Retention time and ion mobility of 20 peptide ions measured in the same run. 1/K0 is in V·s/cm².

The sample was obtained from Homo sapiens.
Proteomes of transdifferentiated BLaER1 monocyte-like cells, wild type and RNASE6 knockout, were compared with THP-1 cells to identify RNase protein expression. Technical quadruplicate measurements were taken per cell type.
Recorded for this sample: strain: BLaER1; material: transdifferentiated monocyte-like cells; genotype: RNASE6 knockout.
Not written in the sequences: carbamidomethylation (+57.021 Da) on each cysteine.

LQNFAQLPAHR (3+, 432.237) RT 32.6 min; 1/K0 = 0.735
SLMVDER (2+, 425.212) RT 17.5 min; 1/K0 = 0.798
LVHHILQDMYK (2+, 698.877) RT 29.7 min; 1/K0 = 1.018
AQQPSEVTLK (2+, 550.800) RT 16.2 min; 1/K0 = 0.874
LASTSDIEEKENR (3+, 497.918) RT 24.9 min; 1/K0 = 0.775
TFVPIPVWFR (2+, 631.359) RT 87.9 min; 1/K0 = 0.911
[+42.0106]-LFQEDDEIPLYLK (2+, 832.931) RT 88.8 min; 1/K0 = 1.074
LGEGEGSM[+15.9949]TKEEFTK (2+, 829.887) RT 15.3 min; 1/K0 = 1.109
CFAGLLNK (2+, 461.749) RT 42.9 min; 1/K0 = 0.815
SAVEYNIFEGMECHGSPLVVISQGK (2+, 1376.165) RT 84.0 min; 1/K0 = 1.437
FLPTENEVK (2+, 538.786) RT 29.1 min; 1/K0 = 0.895
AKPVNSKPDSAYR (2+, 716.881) RT 2.7 min; 1/K0 = 0.994
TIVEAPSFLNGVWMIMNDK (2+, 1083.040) RT 94.4 min; 1/K0 = 1.220
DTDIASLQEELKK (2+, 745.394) RT 52.5 min; 1/K0 = 1.026
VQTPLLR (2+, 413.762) RT 27.9 min; 1/K0 = 0.783
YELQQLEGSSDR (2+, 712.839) RT 39.6 min; 1/K0 = 0.963
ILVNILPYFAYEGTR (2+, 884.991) RT 88.8 min; 1/K0 = 1.115
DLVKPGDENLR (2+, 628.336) RT 24.5 min; 1/K0 = 0.930
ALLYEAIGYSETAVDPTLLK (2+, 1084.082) RT 86.4 min; 1/K0 = 1.236
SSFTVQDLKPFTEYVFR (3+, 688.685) RT 85.2 min; 1/K0 = 0.871